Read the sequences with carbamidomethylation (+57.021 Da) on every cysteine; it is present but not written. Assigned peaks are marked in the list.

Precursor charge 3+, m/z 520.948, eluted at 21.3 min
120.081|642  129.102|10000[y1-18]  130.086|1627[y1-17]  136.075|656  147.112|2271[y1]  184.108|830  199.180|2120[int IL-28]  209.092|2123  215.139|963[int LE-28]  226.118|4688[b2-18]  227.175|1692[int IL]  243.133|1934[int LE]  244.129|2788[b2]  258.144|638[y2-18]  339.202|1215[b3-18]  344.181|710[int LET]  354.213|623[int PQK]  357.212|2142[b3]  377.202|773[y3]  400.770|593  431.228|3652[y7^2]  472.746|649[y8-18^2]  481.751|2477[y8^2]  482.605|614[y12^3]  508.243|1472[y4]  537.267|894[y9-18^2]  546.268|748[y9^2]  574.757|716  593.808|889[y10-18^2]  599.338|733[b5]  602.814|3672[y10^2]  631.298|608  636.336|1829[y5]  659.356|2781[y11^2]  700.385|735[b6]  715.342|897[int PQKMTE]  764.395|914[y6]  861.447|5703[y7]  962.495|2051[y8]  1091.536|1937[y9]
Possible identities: {"DKILETPQKMTEK": "almost certain, 99%"}
Elemental formula: C67H117N17O23S
Calculated mass: 1559.8229 Da
Matched intensity: 92%
Bonds covered: 11 of 12
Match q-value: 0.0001
Residues whose order the peaks leave open: T11-E12

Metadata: The sample is from Homo sapiens. Conditions of this sample: material: right atrium biopsy; clinical group: mitral valve regurgitation; fraction: 2. Peptides were generated by digestion with trypsin. MS instrument: Q Exactive | fragmentation: HCD.